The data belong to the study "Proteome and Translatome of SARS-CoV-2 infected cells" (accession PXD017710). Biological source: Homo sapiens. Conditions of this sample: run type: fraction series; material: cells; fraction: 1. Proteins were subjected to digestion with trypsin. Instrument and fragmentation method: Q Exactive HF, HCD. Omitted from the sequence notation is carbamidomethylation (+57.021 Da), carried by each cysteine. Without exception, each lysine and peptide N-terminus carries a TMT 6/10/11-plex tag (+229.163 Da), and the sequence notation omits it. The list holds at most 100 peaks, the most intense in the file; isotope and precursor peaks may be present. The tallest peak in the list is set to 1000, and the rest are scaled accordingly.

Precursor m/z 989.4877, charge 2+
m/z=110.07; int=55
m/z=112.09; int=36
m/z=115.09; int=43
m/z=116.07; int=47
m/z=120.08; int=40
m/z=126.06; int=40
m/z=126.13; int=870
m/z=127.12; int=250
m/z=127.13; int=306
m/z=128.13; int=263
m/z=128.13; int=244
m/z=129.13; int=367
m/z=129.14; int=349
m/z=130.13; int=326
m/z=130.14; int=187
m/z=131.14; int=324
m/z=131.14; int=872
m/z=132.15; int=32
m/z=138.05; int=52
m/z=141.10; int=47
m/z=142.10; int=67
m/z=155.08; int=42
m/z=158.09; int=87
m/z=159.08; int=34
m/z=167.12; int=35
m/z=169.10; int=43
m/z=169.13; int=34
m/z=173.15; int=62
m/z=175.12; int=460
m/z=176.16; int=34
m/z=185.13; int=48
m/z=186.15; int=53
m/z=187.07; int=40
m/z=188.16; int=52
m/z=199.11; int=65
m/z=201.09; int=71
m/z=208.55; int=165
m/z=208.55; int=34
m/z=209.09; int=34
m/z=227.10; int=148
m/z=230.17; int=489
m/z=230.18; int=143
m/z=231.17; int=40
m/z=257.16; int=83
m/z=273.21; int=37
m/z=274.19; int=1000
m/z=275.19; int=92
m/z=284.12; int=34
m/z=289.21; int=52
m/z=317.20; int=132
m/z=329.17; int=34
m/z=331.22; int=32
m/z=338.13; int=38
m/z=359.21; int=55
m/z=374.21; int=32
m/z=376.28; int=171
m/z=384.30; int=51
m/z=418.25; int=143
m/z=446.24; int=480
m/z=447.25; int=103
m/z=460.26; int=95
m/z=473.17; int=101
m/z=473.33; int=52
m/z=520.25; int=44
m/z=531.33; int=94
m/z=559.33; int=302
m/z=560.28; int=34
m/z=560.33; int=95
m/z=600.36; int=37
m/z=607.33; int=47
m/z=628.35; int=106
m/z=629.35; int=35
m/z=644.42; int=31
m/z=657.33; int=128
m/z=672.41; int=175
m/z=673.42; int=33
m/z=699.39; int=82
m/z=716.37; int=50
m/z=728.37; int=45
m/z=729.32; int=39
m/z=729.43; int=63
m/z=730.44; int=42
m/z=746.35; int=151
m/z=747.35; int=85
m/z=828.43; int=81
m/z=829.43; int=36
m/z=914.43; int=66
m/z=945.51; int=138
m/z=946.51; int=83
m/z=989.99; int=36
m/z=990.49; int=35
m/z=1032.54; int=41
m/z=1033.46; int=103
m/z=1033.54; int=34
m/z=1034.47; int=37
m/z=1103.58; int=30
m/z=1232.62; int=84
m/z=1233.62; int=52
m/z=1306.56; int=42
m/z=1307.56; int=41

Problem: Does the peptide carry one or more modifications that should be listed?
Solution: None to report.

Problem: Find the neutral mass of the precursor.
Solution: From (m/z − 1.00728) × 2 we get 1976.961 Da.

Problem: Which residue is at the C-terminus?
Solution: R = arginine.

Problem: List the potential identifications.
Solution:
- SELLGTDSAEPEMDVR, probability 0.99

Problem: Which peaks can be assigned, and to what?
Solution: 112.09 (immonium R-17), 126.13 (reporter), 127.12 (reporter), 127.13 (reporter), 128.13 (reporter), 128.13 (reporter), 129.13 (reporter), 129.14 (reporter), 130.13 (reporter), 130.14 (reporter), 131.14 (reporter), 131.14 (reporter), 132.15 (reporter iso1), 158.09 (y1-17), 159.08 (int(GT)), 175.12 (y1), 199.11 (int(EP-28)), 201.09 (int(AE)), 209.09 (int(EP-18)), 227.10 (int(EP)), 230.17 (tag ion), 231.17 (tag ion iso1), 257.16 (y2-17), 274.19 (y2), 275.19 (y2 iso1), 289.21 (a1), 317.20 (b1), 418.25 (a2), 446.24 (b2), 447.25 (b2 iso1), 473.17 (int(PEMD)), 520.25 (y4), 531.33 (a3), 559.33 (b3), 560.33 (b3 iso1), 644.42 (a4), 672.41 (b4), 673.42 (b4 iso1), 729.32 (y6-17), 729.43 (b5), 730.44 (b5 iso1), 746.35 (y6), 747.35 (y6 iso1), 945.51 (b7), 946.51 (b7 iso1), 1032.54 (b8), 1033.46 (y9), 1033.54 (b8 iso1), 1034.47 (y9 iso1), 1103.58 (b9), 1232.62 (b10), 1233.62 (b10 iso1), 1306.56 (y12), 1307.56 (y12 iso1)

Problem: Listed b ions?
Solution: b1, b2, b3, b4, b5, b7, b8, b9 and b10.

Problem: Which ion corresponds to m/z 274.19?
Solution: The peak at m/z 274.19 comes from y2, that is, the last 2 residues (VR), charge 1+.